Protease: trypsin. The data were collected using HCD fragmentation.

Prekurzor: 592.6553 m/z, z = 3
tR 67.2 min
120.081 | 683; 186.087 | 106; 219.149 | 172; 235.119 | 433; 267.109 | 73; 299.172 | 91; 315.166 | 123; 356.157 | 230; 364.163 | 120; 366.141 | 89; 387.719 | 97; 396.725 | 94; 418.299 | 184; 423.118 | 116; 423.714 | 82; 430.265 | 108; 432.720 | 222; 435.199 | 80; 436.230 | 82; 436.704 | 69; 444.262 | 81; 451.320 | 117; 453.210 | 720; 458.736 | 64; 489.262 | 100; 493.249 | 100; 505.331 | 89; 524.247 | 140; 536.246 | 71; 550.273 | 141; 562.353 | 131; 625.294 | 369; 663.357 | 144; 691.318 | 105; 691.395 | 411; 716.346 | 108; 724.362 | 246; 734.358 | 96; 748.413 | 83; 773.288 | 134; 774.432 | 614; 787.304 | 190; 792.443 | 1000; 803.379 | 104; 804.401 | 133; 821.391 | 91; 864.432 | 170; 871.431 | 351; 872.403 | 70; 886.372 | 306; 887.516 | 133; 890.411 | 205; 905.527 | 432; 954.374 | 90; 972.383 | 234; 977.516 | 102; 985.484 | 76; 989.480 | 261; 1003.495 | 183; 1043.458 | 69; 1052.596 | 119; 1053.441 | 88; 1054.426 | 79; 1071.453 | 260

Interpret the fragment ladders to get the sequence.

The precursor ion at m/z 592.6553 carries charge 3+, so its neutral mass is 1774.944 Da.

From the C-terminus, the y series, with water plus one proton (19.018) as its origin:
y? 356.157: +337.139 = a gap (residues unknown)
y? 453.210: +97.053 = P
y? 524.247: +71.037 = A
y? 625.294: +101.047 = T
y? 724.362: +99.068 = V
y? 871.431: +147.069 = F
Between the last y ion and the whole peptide (MH+): 904.52 = a gap (residues unknown)

Stepping through the b ions from the N-terminus, beginning from a proton (1.007):
b1 418.299: +417.292 = L/I with the terminal +304.21
b2 505.331: +87.032 = S
b3 562.353: +57.022 = G
b4 691.395: +129.042 = E
b5 792.443: +101.048 = T
b6 905.527: +113.084 = L/I
b7 1052.596: +147.069 = F

These steps get as far as [TMTpro]-LSGETLFVTAP[337.139], leaving the gaps open. Read L as L or I.

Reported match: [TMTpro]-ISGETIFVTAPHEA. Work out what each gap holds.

- HEA: calculated 337.139, observed 337.139
The whole peptide comes to 1774.943 Da, against 1774.944 measured.

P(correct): 0.99
Identified fragments: 120.081 (F immonium), 235.119 (internal-PH), 267.109 (internal-HE), 356.157 (y3), 364.163 (internal-PHE), 418.299 (b1), 435.199 (y4-H2O), 453.210 (y4), 505.331 (b2), 524.247 (y5), 562.353 (b3), 625.294 (y6), 691.395 (b4), 724.362 (y7), 774.432 (b5-H2O), 792.443 (b5), 871.431 (y8), 887.516 (b6-H2O), 905.527 (b6), 1052.596 (b7)